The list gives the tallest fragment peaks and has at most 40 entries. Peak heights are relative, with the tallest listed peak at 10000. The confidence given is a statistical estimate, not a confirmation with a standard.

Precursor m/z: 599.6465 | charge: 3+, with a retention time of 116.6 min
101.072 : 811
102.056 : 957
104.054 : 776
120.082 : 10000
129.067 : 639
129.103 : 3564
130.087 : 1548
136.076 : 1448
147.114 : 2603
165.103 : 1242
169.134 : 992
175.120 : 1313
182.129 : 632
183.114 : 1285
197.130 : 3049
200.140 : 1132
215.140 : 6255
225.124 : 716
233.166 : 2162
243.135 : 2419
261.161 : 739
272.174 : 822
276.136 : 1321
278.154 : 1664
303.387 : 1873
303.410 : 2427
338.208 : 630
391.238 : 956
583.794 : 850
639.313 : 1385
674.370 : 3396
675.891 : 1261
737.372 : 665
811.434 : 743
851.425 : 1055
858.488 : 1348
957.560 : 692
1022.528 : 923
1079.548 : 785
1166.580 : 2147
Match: EILFQSGPNHPWLMK
Confidence in the match: 99%
Modified residues: none; Formula: C84H125N21O21S; Monoisotopic mass: 1795.9080 Da; Mass error: +5.4 ppm; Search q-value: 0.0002
What each peak is: y1 (147.11), y2 (278.15), y3 (391.24), y5 (674.37), y6 (811.43), y8 (1022.53), y9 (1079.55), y10 (1166.58), y10^2 (583.79), b2 (243.14), y1-18 (129.10), y1-17 (130.09), y11-17^2 (639.31), b2-18 (225.12), b3-18 (338.21), a1 (102.06), a2 (215.14), internal LF-28 (233.17), internal LF (261.16), internal FQ (276.14), imm(Q) (101.07), imm(M) (104.05), imm(F) (120.08)

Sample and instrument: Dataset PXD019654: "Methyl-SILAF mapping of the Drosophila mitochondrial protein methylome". Species sampled: Drosophila melanogaster. The proteins were cleaved with trypsin. Which fragmentation method? HCD.